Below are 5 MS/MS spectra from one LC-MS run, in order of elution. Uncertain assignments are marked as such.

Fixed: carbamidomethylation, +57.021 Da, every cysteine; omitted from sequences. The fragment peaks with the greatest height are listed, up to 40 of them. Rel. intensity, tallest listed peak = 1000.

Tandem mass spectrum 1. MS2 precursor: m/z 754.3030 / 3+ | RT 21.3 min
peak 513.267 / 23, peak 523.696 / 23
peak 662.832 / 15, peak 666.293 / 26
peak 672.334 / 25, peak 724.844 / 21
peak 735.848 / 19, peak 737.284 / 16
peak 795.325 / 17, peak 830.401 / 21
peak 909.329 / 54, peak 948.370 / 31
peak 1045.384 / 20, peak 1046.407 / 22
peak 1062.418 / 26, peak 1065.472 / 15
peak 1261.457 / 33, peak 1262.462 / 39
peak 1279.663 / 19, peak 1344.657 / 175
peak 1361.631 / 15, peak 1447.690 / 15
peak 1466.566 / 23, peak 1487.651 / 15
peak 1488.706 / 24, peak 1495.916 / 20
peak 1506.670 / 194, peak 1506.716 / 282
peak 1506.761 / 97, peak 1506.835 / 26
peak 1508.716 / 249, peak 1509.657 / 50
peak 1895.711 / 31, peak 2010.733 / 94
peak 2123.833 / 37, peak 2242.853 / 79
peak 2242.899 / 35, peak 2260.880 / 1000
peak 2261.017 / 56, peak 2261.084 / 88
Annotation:
- y11, 1262.462
- y13, 1466.566
- y17, 1895.711
- y17(2+), 948.370
- y18, 2010.733
- y19, 2123.833
- y19(2+), 1062.418
- b6, 666.293
- b7, 795.325
- parent, 2260.880
Top candidate: HLDGNEEGFSQHGDDCAGCR
How sure: likely, 70%
Could also be: HLDGNEEGFSQHGDNCAGCR selected as M+1 (unlikely, 20%)

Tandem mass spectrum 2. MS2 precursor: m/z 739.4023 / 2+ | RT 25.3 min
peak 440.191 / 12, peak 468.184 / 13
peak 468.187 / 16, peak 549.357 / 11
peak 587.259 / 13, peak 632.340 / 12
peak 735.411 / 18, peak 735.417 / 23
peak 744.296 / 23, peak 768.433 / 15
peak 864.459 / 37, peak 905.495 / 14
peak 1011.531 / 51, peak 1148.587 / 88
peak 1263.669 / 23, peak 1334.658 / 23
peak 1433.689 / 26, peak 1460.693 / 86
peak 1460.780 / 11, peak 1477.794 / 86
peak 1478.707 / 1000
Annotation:
- y7, 768.433
- y8, 905.495
- y11, 1263.669
- y11(2+), 632.340
- parent, 1477.794
Top candidate: TIMLNHGSVQHLK
How sure: probable, 90%

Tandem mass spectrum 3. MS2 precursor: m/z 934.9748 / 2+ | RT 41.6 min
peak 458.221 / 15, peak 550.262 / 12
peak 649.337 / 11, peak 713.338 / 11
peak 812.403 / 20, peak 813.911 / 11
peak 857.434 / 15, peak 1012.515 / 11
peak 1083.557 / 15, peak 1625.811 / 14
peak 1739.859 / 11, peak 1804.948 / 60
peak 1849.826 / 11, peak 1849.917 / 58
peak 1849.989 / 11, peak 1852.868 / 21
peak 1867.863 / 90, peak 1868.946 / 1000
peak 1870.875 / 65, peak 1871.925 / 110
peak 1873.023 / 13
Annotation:
- y4, 550.262
- y5, 713.338
- y6, 812.403
- y8, 1012.515
- y9, 1083.557
- b4, 458.221
- b8, 857.434
- parent, 1868.946
Top candidate: KVDDLSQASLVYLM(ox)DR
How sure: probable, 90%

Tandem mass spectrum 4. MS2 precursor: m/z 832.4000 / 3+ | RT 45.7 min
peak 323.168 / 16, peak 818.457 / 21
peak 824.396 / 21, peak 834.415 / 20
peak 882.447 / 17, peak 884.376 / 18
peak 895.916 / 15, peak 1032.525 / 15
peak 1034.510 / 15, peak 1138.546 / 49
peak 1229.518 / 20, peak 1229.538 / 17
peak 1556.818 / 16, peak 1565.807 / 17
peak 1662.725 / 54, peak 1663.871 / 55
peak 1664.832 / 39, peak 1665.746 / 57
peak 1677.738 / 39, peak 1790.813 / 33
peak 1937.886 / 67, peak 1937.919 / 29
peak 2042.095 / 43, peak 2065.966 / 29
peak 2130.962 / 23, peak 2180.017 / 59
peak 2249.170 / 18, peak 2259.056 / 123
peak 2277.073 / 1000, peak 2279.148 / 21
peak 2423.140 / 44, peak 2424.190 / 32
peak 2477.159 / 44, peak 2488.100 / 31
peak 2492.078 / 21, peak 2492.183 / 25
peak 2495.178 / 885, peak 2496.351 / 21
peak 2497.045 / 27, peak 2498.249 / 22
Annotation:
- y7, 884.376
- y10, 1229.538
- y14, 1677.738
- y15, 1790.813
- y15(2+), 895.916
- y16, 1937.886
- y17, 2065.966
- y18, 2180.017
- y19, 2277.073
- b7, 818.457
- b18, 2130.962
- y19-18, 2259.056
- parent, 2495.178
Top candidate: AFPNKFLAFTEGCKEQFDMSK
How sure: probable, 90%

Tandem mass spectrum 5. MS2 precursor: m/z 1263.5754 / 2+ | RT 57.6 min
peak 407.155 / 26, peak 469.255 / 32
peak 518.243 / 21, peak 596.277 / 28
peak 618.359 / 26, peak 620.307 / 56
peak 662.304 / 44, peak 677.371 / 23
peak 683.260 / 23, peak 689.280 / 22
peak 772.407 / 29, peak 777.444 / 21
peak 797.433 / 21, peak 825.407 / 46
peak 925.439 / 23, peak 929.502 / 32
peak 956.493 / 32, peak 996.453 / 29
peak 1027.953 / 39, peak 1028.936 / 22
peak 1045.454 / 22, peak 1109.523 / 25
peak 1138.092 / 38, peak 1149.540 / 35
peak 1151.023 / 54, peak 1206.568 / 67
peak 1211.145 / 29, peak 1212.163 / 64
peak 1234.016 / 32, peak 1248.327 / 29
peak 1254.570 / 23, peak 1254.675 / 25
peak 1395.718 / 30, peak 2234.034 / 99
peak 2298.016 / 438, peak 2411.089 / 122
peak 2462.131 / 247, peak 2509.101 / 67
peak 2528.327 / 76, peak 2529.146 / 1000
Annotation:
- y5, 677.371
- y18, 2298.016
- y19, 2411.089
- b5, 620.307
- b8, 925.439
Top candidate: DIPFFGFTDEQMEEYM(ox)KLNR
How sure: likely, 80%
Could also be: DIPFFGFTDEQM(ox)EEYMKLNR (unlikely, 5%)

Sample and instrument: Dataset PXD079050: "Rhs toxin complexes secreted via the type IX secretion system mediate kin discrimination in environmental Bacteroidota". The sample was prepared from Chryseobacterium nematophagum. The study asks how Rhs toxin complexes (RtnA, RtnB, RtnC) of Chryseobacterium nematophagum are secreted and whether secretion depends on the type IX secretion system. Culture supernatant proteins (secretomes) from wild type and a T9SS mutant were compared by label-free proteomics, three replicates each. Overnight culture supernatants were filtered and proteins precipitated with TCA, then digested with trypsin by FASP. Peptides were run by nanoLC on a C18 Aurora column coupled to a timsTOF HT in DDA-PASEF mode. The sample: material: culture supernatant (secreted proteins); time: overnight culture; extract: TCA precipitation. The protein sample was treated with trypsin for digestion. Analysis was carried out on timsTOF HT.